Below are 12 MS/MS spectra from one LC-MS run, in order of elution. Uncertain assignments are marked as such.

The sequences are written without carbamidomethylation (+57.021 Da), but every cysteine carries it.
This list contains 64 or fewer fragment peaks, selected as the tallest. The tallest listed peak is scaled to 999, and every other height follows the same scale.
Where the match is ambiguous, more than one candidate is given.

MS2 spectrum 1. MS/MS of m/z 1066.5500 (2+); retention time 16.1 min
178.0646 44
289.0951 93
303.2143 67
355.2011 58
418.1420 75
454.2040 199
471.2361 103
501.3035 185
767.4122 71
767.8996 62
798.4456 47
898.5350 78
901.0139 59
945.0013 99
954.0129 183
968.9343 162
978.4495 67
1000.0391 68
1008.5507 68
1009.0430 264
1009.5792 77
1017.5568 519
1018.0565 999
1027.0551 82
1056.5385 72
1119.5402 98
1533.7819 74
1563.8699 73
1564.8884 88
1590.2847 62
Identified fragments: -
Proposed peptide: unassigned

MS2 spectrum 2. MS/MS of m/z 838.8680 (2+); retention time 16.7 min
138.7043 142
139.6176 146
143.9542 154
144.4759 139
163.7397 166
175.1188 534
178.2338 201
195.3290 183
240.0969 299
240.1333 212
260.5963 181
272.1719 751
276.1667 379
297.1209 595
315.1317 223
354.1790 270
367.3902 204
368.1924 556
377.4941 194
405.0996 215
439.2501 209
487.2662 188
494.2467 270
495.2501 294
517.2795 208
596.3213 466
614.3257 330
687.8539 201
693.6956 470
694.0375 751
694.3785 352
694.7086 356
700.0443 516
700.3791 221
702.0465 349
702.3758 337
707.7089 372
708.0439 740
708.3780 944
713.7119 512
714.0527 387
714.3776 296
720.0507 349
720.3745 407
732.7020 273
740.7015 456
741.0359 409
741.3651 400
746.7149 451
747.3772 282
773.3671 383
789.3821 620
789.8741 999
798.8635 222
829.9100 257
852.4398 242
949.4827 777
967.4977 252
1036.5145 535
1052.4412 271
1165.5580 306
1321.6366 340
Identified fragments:
175.1188  y1 +R
272.1719  y2 +P
517.2795  y5 +ASS
614.3257  y6 +P
967.4977  y10
315.1317  b3 +EQG
596.3213  y6-18
852.4398  y9-18
949.4827  y10-18
1036.5145  y11-98
1165.5580  y12-98
1321.6366  y14-98
240.0969  b2-18
297.1209  b3-18
789.8741  prec-98(2+)
354.1790  PGAQ internal
368.1924  AQPA internal
Proposed peptide: EQGVES[Phospho]PGAQPASSPR
Confidence: 65%
Close rivals: EQGVESPGAQPASS[Phospho]PR (prob. 30%)
The peaks do not settle the modification site.

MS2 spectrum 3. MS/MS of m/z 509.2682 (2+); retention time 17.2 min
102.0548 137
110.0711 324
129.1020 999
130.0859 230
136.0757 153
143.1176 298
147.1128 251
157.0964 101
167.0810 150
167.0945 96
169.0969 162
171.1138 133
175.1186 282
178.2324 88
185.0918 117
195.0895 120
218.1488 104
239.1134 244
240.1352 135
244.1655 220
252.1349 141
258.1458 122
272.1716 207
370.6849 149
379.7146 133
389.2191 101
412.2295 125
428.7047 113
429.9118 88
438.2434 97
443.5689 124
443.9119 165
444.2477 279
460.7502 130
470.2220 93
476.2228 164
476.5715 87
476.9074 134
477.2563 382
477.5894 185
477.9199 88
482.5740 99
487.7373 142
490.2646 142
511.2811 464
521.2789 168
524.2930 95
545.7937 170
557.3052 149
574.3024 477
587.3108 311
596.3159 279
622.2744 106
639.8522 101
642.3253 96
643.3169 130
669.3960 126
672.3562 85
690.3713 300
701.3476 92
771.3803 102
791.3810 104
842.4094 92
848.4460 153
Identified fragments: -
Proposed peptide: not identified

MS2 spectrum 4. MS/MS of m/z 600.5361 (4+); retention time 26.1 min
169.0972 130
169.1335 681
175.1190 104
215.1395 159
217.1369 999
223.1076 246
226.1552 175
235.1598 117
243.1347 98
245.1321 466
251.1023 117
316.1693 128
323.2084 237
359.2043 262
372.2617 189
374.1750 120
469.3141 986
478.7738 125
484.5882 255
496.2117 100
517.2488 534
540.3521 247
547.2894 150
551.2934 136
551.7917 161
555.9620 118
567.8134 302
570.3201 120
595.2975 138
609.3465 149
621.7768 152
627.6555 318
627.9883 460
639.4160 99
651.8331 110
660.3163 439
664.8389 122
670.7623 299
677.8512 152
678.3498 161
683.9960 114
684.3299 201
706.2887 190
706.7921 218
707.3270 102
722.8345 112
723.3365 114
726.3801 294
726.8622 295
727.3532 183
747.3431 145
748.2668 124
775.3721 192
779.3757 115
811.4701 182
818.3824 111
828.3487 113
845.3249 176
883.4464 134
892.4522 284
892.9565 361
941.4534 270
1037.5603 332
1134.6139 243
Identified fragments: -
Proposed peptide: no confident match

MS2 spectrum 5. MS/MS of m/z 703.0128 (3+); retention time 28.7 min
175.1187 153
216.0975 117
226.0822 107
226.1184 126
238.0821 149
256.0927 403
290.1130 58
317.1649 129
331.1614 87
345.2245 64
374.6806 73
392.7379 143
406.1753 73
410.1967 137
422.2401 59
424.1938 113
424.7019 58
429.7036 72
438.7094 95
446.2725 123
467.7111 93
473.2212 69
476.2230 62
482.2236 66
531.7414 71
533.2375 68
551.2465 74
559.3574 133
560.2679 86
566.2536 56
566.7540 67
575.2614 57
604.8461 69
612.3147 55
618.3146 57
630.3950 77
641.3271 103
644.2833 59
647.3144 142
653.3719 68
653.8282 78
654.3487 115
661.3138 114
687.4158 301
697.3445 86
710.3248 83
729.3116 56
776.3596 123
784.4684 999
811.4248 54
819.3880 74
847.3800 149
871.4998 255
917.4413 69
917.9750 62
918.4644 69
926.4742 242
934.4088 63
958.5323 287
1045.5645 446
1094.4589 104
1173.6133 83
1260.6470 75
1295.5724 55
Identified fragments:
175.1187  y1 +R
1173.6133  y11
1260.6470  y12 +S
847.3800  b9
934.4088  b10 +S
819.3880  a9
697.3445  prec-17(3+)
Proposed peptide: QGTGSLSESSIPSISDTSTPR
Confidence: 25%
Close rivals: another sequence or form (prob. 75%)

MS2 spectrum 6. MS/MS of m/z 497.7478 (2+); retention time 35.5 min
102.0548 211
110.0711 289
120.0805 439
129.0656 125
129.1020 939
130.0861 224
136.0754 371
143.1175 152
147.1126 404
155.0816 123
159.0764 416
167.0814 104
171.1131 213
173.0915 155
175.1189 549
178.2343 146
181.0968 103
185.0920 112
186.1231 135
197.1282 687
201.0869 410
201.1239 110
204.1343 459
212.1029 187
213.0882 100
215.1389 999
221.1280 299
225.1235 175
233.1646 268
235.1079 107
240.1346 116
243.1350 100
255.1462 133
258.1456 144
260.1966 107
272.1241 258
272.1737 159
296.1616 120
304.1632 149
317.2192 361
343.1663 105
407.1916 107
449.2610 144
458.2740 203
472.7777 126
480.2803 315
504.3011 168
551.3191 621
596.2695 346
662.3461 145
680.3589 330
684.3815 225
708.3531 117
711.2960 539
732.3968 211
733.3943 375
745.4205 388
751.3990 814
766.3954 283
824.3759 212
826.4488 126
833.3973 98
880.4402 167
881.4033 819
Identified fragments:
175.1189  y1 +R
304.1632  y2 +E
596.2695  y4 +YE
711.2960  y5 +D
824.3759  y6 +L
881.4033  y7 +G
171.1131  b2 +LG
143.1175  a2
102.0548  immonium E
136.0754  immonium Y
Proposed peptide: LGLDYEER
Confidence: 95%
Modifications: none
Looks chimeric with: EIAEAYLGK (2+, m/z 497.27): y1 147.1126, y2 204.1343, b2 243.1350, y3 317.2192, y4 480.2803, y5 551.3191, y6 680.3589, y7 751.3990

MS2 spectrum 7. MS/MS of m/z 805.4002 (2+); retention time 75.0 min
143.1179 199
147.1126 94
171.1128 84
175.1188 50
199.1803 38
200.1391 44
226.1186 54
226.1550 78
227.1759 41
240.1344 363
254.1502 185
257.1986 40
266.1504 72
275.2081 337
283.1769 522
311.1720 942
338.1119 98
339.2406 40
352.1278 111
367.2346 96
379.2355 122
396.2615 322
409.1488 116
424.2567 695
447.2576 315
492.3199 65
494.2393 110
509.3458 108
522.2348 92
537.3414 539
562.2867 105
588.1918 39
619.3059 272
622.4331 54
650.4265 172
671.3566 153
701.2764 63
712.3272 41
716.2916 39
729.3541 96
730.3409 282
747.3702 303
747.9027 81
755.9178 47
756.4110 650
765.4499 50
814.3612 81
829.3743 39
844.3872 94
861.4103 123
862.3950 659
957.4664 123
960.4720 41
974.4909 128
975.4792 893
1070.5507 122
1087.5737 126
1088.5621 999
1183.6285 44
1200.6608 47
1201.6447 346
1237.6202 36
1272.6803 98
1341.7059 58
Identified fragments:
175.1188  y1 +R
975.4792  y9
1088.5621  y10 +L
1201.6447  y11 +I
409.1488  b3 +S[Phospho]LQ
522.2348  b4 +I
957.4664  y9-18
1070.5507  y10-18
1183.6285  y11-18
311.1720  b3-98
424.2567  b4-98
537.3414  b5-98
494.2393  a4
756.4110  prec-98(2+)
199.1803  IL-28 internal
227.1759  IL internal
Proposed peptide: S[Phospho]LQILNAQITDTGR
Confidence: 30%
Close rivals: another sequence or form (prob. 70%)

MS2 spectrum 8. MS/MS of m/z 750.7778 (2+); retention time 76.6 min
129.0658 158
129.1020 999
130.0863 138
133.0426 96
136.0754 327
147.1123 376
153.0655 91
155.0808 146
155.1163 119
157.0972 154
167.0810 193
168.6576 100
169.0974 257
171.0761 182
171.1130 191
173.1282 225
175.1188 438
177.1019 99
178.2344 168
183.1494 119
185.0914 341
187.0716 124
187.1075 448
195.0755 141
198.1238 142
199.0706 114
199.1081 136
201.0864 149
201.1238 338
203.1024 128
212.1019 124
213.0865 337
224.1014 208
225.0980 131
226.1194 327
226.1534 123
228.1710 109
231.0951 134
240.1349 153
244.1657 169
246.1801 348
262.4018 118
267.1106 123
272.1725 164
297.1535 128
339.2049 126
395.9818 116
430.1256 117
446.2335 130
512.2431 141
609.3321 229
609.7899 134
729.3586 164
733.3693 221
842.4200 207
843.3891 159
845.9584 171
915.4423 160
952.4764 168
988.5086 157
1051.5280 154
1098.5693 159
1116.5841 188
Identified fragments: -
Proposed peptide: none found

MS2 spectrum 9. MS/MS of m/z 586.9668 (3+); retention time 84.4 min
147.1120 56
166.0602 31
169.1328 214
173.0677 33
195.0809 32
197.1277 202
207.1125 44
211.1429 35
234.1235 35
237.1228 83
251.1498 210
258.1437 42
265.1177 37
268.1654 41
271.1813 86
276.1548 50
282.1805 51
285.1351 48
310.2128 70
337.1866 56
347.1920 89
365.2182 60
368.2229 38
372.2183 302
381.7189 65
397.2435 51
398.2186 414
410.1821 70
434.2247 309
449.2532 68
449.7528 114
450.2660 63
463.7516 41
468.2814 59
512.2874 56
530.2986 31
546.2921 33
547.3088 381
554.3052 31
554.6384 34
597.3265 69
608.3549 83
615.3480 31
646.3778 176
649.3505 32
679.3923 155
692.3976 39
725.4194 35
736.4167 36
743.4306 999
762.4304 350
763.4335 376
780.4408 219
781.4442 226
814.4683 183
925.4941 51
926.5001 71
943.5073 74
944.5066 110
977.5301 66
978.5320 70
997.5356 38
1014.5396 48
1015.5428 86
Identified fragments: -
Proposed peptide: unidentified
Some peaks fit a peptide that may have been co-isolated: IHFPLATYAPVISAEK (3+, m/z 586.33): y1 147.1120, b2 251.1498, y2 276.1548, y3 347.1920, b3 398.2186, y4 434.2247, y5 547.3088, b5 608.3549, y6 646.3778, b6 679.3923, y7 743.4306, b7 780.4408, y8 814.4683, b8 943.5073, y9 977.5301, b9 1014.5396

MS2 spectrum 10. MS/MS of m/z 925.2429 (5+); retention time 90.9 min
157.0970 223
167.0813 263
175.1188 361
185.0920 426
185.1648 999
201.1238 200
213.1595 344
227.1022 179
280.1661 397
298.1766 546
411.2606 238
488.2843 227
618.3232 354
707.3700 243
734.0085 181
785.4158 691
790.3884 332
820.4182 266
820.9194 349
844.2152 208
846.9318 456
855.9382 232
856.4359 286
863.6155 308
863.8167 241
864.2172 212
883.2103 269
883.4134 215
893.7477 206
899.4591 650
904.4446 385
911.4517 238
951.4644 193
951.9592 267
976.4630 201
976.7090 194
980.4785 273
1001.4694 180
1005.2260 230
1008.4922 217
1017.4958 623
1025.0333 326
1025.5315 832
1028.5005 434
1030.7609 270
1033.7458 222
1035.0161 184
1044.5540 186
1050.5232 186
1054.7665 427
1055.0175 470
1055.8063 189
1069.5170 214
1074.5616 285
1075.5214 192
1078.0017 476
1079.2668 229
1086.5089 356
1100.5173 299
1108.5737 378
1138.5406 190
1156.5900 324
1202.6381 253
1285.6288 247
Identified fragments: -
Proposed peptide: no peptide assigned

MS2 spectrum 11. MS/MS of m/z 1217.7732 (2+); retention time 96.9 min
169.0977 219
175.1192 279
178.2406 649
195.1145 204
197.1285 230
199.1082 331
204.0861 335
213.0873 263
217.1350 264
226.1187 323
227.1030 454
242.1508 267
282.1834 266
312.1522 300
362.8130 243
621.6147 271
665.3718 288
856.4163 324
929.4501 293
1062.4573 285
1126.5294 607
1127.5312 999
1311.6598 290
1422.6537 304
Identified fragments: -
Proposed peptide: no reliable match

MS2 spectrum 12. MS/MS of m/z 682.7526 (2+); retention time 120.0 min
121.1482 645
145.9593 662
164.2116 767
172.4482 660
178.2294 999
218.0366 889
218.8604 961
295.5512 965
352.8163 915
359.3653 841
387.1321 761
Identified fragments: -
Proposed peptide: no confident match

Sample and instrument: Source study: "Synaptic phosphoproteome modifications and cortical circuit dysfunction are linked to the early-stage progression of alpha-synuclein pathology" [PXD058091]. Sample species: Mus musculus. Proteins were digested with trypsin. Instrument and fragmentation method: Orbitrap Fusion Lumos, HCD.